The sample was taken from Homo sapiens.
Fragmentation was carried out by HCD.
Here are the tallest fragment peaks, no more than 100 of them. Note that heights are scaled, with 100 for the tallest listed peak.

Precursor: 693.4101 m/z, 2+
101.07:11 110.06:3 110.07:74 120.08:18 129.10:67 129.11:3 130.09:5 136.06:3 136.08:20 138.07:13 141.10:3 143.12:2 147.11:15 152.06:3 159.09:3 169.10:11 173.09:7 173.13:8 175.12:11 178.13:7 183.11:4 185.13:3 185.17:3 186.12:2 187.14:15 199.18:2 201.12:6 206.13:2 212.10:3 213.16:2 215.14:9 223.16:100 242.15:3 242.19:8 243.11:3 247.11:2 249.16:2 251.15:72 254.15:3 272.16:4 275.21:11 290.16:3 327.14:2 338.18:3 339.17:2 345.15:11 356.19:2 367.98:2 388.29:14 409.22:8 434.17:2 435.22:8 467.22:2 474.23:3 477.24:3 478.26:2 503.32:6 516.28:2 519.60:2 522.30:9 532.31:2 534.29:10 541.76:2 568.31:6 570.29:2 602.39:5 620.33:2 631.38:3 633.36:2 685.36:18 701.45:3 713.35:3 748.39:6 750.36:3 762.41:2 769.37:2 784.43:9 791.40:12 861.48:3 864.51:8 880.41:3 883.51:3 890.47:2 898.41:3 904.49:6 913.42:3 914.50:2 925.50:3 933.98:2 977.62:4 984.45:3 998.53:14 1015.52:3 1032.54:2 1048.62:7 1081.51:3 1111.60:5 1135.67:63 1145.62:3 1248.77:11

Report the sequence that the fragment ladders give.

A neutral mass of 1384.806 Da follows from the precursor at m/z 693.4101 with charge 2+.

y ladder as read from the C-terminus, with water plus a proton (19.018) as the base:
y1 147.11: +128.09 = K
y2 275.21: +128.10 = K
y3 388.29: +113.08 = L/I
y4 503.32: +115.03 = D
y5 602.39: +99.07 = V
y6 701.45: +99.06 = V
y7 864.51: +163.06 = Y
y? 1135.67: +271.16 = residues left unassigned
y? 1248.77: +113.10 = L/I
End of the y ladder to MH+: 137.04 = H

b-ion ladder, read starting at the N-terminus, from a single proton (1.007):
b2 251.15: +250.14 = a mass that would fit H + L/I
b3 338.18: +87.03 = S
b4 409.22: +71.04 = A
b5 522.30: +113.08 = L/I
b6 685.36: +163.06 = Y
b7 784.43: +99.07 = V
b8 883.51: +99.08 = V
b9 998.53: +115.02 = D
b10 1111.60: +113.07 = L/I
Final b -> MH+ less water: 256.20 = a mass that would fit K + K

It matches HISALYVVDLKK, which is 1384.808 Da by calculation. The mass differences alone cannot distinguish L from I.

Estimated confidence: 99%
Labelled peaks: 110.07 (immonium H) | 129.10 (y1-H2O) | 130.09 (y1-NH3) | 136.08 (immonium Y) | 147.11 (y1) | 173.13 (int(IS-CO)) | 183.11 (int(IS-H2O)) | 185.13 (int(AL)) | 201.12 (int(IS)) | 223.16 (a2) | 242.19 (int(LK)) | 251.15 (b2) | 254.15 (int(ISA-H2O)) | 272.16 (int(ISA)) | 275.21 (y2) | 338.18 (b3) | 388.29 (y3) | 409.22 (b4) | 435.22 (int(SALY)) | 477.24 (int(YVVD)) | 503.32 (y4) | 522.30 (b5) | 602.39 (y5) | 685.36 (b6) | 701.45 (y6) | 784.43 (b7) | 864.51 (y7) | 883.51 (b8) | 998.53 (b9) | 1111.60 (b10) | 1135.67 (y10) | 1248.77 (y11)